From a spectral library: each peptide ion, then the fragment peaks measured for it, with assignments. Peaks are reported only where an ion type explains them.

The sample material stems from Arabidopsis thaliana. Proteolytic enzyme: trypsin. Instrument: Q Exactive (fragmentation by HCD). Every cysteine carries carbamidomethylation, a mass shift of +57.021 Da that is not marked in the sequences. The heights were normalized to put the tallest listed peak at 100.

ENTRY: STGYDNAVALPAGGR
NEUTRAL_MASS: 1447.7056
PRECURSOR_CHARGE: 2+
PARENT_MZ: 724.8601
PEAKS
• 457.251 — 100 y5,
• 641.372 — 98 y7,
• 740.441 — 70 y8,
• 570.335 — 33 y6,
• 1040.547 — 32 y11,
• 811.482 — 28 y9,
• 925.521 — 27 y10,
• 136.076 — 17 imm(Y),
• 228.097 — 15 b3-H2O,
• 175.119 — 14 y1,
• 692.254 — 11 b7-NH3,
• 621.213 — 10 b6-NH3,
• 189.087 — 9 b2,
• 246.108 — 8 b3,
• 193.097 — 7 internal GY-CO,
• 143.118 — 7 internal AV-CO,
• 1260.637 — 7 y13,
• 440.225 — 7 y5-NH3,
• 161.092 — 6 a2,
• 709.281 — 6 b7,
• 524.199 — 5 b5,
• 289.163 — 5 y3,
• 171.113 — 5 internal AV,
• 506.187 — 5 b5-H2O,
• 171.076 — 5 b2-H2O,
• 221.092 — 4 internal GY,
• 691.267 — 4 b7-H2O
Certainty: firm

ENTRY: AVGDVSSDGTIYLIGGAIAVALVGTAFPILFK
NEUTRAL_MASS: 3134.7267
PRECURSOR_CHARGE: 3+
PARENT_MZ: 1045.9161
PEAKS
• 993.576 — 100 y9,
• 617.402 — 62 y5,
• 764.469 — 43 y6,
• 1092.646 — 37 y10,
• 936.557 — 32 y8,
• 294.181 — 24 y2,
• 407.265 — 23 y3,
• 1205.732 — 21 y11,
• 835.507 — 21 y7,
• 1276.766 — 18 y12,
• 1165.531 — 16 b12,
• 1002.472 — 16 b11,
• 1576.782 — 14 b17,
• 147.113 — 13 y1,
• 442.228 — 13 b5,
• 343.161 — 13 b4,
• 1391.700 — 12 b14,
• 324.228 — 12 internal PIL,
• 171.113 — 11 b2,
• 984.461 — 10 b11-H2O,
• 1375.839 — 10 y13,
• 1446.877 — 9 y14,
• 975.566 — 9 y9-H2O,
• 299.172 — 9 internal IGGA,
• 471.295 — 8 internal FPIL,
• 136.076 — 8 imm(Y),
• 242.150 — 8 internal GAI,
• 284.196 — 7 internal LIG,
• 228.133 — 7 b3,
• 185.128 — 7 internal AI,
• 414.233 — 7 a5,
• 211.144 — 7 internal PI,
• 143.118 — 6 a2,
• 1260.601 — 6 b13-H2O,
• 731.314 — 6 b8,
• 355.233 — 6 internal AIAV,
• 529.262 — 6 b6,
• 129.102 — 6 y1-H2O,
• 130.086 — 5 y1-NH3,
• 1074.629 — 5 y10-H2O,
• 1251.710 — 5 y25-H2O²⁺,
• 1373.694 — 5 b14-H2O,
• 871.372 — 5 b10-H2O,
• 889.388 — 5 b10
Certainty: firm